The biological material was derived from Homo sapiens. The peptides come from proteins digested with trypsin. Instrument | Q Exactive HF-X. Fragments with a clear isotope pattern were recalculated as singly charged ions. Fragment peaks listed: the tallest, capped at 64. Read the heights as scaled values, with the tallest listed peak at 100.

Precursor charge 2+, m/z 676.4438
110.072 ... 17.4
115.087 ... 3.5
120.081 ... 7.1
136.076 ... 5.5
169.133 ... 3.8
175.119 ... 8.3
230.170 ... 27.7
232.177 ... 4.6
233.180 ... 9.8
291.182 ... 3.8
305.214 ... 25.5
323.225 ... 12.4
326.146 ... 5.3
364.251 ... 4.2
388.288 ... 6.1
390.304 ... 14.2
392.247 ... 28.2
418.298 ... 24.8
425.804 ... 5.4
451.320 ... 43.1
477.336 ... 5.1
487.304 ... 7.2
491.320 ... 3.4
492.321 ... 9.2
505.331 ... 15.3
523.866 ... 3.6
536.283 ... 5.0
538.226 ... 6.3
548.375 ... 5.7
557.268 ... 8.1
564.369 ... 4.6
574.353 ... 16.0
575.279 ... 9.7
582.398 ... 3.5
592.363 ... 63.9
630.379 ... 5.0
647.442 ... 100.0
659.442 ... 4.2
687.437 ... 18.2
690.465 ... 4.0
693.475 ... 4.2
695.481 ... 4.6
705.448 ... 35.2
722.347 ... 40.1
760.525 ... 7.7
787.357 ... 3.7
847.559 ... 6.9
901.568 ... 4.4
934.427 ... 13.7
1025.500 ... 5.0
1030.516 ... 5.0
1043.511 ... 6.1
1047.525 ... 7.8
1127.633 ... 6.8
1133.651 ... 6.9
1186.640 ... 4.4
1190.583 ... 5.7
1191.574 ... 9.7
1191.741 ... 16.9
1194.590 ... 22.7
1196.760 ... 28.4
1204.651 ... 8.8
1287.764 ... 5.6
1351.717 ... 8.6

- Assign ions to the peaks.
  451.320: y(1) | 647.442: y(3) | 760.525: y(4) | 847.559: y(5) | 392.247: b(1) | 505.331: b(2) | 592.363: b(3) | 705.448: b(4) | 901.568: b(6) | 574.353: b(3)-H2O | 687.437: b(4)-H2O | 364.251: a(1) | 477.336: a(2) | 564.369: a(3) | 305.214: cleaved tag

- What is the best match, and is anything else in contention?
  [+304.2071]-SISIPVK[+304.2071]
How sure: high, 95%
Close rivals: none in contention

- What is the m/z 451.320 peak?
  The signal at m/z 451.320 is annotated y(1): the last residue (K), charge 1+.